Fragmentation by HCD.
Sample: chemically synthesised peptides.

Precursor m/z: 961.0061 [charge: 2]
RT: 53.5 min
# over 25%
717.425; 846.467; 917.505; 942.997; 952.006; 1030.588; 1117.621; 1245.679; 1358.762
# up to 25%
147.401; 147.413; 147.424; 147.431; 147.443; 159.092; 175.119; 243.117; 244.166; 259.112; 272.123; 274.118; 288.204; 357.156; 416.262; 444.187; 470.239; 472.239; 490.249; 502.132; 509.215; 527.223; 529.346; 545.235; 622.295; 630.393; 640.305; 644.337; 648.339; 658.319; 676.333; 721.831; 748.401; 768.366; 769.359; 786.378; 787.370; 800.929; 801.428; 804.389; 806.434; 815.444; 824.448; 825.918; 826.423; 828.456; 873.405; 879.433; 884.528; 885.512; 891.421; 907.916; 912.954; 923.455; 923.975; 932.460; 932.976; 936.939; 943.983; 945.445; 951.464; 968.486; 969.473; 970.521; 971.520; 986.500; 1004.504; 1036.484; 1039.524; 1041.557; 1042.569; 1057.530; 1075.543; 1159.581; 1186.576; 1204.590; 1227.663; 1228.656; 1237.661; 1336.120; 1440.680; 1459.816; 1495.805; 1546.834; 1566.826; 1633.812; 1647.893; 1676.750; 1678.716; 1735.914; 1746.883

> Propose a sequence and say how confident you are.
1. WSTSTIQSLAESTLQLR [fairly high, 90%]
2. SWTSTIQSLAESTLQLR [very low, 10%]

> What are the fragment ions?
159.092 = immonium W | 175.119 = y1 | 274.118 = b2 | 288.204 = y2 | 357.156 = b3-H2O | 416.262 = y3 | 444.187 = b4-H2O | 529.346 = y4 | 545.235 = b5-H2O | 630.393 = y5 | 648.339 = a6 | 658.319 = b6-H2O | 676.333 = b6 | 717.425 = y6 | 786.378 = b7-H2O | 804.389 = b7 | 815.444 = y15-H2O^2 | 824.448 = y15^2 | 828.456 = y7-H2O | 846.467 = y7 | 873.405 = b8-H2O | 891.421 = b8 | 917.505 = y8 | 952.006 = parent-H2O^2 | 986.500 = b9-H2O | 1004.504 = b9 | 1030.588 = y9 | 1057.530 = b10-H2O | 1075.543 = b10 | 1117.621 = y10 | 1186.576 = b11-H2O | 1204.590 = b11 | 1227.663 = y11-H2O | 1228.656 = y11-NH3 | 1245.679 = y11 | 1358.762 = y12 | 1459.816 = y13 | 1546.834 = y14 | 1633.812 = b15 | 1647.893 = y15 | 1746.883 = b16